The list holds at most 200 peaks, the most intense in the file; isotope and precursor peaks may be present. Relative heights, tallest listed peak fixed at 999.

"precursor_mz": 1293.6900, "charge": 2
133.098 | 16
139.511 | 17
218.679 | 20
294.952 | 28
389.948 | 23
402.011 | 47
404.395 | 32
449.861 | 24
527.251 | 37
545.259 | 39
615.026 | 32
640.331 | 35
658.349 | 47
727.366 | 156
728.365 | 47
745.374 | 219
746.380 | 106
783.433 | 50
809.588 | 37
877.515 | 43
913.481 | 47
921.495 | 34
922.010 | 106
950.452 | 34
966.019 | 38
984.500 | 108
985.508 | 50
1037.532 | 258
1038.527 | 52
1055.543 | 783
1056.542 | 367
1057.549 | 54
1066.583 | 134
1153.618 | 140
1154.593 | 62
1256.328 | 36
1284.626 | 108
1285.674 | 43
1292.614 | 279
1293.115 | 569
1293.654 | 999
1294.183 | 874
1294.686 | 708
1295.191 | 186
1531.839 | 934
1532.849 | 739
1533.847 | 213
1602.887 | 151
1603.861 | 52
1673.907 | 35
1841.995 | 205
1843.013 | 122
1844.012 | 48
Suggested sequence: SLASGQ(+0.98)LSPAAAPPLASPSVFTSTLSK, 90%
Error: +2.6 ppm | Share of listed intensity explained: 54% | Backbone bonds with an ion: 9 of 26 | Taxon: Homo sapiens | Observed mass: 2585.365 Da
Peak identities: 527.251 is b6-H2O, 545.259 is b6, 640.331 is b7-H2O, 658.349 is b7, 727.366 is b8-H2O, 728.365 is b8-H2O 13C, 745.374 is b8, 746.380 is b8 13C, 783.433 is y7, 913.481 is b10, 921.495 is y19²⁺, 984.500 is b11, 985.508 is b11 13C, 1037.532 is b12-H2O, 1038.527 is b12-H2O 13C, 1055.543 is b12, 1056.542 is b12 13C, 1057.549 is b12 13C2, 1066.583 is y10, 1153.618 is y11, 1531.839 is y15, 1532.849 is y15 13C, 1533.847 is y15 13C2, 1602.887 is y16, 1673.907 is y17, 1841.995 is y19, 1843.013 is y19 13C, 1844.012 is y19 13C2

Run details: The analysed material came from Homo sapiens. Fragmentation type: HCD.